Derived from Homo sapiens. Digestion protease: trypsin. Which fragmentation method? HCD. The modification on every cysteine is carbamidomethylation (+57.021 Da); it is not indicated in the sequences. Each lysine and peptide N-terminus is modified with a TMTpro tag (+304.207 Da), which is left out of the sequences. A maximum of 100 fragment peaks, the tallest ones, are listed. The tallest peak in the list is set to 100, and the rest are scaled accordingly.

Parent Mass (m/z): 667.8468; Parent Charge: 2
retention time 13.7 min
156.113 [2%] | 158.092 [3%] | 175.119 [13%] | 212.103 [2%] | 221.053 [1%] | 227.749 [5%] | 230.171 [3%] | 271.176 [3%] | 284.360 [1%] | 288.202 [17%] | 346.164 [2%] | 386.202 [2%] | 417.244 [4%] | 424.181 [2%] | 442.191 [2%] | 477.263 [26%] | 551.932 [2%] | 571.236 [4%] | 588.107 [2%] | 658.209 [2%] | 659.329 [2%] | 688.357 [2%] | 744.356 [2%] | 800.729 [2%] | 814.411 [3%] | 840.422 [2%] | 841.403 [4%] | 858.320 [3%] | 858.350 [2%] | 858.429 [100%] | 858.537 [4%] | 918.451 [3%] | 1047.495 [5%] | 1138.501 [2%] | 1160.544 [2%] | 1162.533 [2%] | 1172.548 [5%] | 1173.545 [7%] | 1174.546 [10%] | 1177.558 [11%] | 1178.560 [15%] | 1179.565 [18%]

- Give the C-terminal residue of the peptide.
  Residue: arginine (R).

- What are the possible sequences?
  GDPNTEEIR [98%]

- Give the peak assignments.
  158.092 y1-NH3; 175.119 y1; 212.103 internal-PN; 271.176 y2-NH3; 288.202 y2; 417.244 y3; 442.191 internal-PNTE; 477.263 b2; 571.236 internal-PNTEE; 659.329 precursor-NH3++; 688.357 b4; 744.356 y6-NH3; 840.422 y7-H2O; 841.403 y7-NH3; 858.429 y7; 918.451 b6; 1047.495 b7

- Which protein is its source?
  Alpha-taxilin (TXLNA, P40222), residues 138 to 146.

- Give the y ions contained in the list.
  y1, y2, y3 and y7.

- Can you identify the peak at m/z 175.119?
  Peak m/z 175.119 -> y1: the last residue (R), charge 1+.

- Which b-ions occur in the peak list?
  b2, b4, b6 and b7.